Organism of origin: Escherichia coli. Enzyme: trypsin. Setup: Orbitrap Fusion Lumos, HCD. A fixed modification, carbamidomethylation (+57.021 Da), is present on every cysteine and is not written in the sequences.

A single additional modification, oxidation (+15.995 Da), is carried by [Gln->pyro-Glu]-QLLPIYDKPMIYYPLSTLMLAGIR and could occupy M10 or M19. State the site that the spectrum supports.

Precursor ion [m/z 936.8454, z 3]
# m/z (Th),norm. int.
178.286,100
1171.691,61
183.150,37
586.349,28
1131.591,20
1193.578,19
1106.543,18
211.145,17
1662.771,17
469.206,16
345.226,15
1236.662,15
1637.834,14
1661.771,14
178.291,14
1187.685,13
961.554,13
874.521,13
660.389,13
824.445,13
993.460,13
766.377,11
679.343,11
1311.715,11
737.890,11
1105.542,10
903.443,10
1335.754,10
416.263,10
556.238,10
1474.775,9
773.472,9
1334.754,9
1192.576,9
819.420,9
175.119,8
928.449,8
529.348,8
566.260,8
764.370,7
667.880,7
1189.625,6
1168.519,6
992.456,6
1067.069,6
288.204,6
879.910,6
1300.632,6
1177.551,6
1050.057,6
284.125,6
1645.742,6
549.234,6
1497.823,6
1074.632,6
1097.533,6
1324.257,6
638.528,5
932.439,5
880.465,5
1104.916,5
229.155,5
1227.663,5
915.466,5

The modification lies on M10, hence [Gln->pyro-Glu]-QLLPIYDKPM[Oxidation]IYYPLSTLMLAGIR. Take y11 2+ at 586.349, y11 at 1171.691 and b13 at 1637.834: this evidence fits M10 and not M19.

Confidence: 99%
Marked peaks: {"175.119": "y1", "288.204": "y2", "345.226": "y3", "416.263": "y4", "529.348": "y5", "586.349": "y11 2+", "660.389": "y6", "667.880": "y12 2+", "737.890": "b12 2+", "773.472": "y7", "819.420": "b13 2+", "824.445": "y21 3+", "874.521": "y8", "961.554": "y9", "1074.632": "y10", "1131.591": "b19-H2O 2+", "1171.691": "y11", "1311.715": "b11", "1334.754": "y12", "1335.754": "y12 isotope", "1474.775": "b12", "1497.823": "y13", "1637.834": "b13"}